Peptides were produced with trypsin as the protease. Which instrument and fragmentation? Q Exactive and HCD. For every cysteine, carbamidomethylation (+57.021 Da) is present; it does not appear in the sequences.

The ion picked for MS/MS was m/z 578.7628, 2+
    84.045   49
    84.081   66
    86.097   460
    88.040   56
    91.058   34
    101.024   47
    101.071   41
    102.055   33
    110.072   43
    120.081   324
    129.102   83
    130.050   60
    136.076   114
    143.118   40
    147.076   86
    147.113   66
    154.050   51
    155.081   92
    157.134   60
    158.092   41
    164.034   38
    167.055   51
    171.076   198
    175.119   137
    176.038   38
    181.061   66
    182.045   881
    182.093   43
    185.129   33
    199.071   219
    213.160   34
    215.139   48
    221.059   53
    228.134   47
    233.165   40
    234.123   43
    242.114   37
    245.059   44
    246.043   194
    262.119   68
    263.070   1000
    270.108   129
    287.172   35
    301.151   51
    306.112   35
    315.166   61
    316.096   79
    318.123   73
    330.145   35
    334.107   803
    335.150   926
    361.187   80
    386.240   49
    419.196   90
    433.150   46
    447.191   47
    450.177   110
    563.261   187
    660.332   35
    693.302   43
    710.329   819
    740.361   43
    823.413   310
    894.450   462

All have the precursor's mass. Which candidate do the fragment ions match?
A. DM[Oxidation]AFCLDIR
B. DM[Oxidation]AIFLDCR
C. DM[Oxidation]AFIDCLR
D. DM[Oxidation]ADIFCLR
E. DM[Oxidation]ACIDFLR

Answer: B

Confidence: high
Ions assigned: [(175.119, "y1"), (335.150, "y2"), (450.177, "y3"), (563.261, "y4"), (710.329, "y5"), (823.413, "y6"), (894.450, "y7"), (263.070, "b2"), (334.107, "b3"), (447.191, "b4"), (158.092, "y1-NH3"), (318.123, "y2-NH3"), (433.150, "y3-NH3"), (693.302, "y5-NH3"), (199.071, "b2-CH4SO"), (245.059, "b2-H2O"), (270.108, "b3-CH4SO"), (316.096, "b3-H2O"), (88.040, "a1"), (306.112, "a3"), (419.196, "a4"), (157.134, "internal AI-CO"), (185.129, "internal AI"), (86.097, "imm L/I"), (120.081, "imm F")]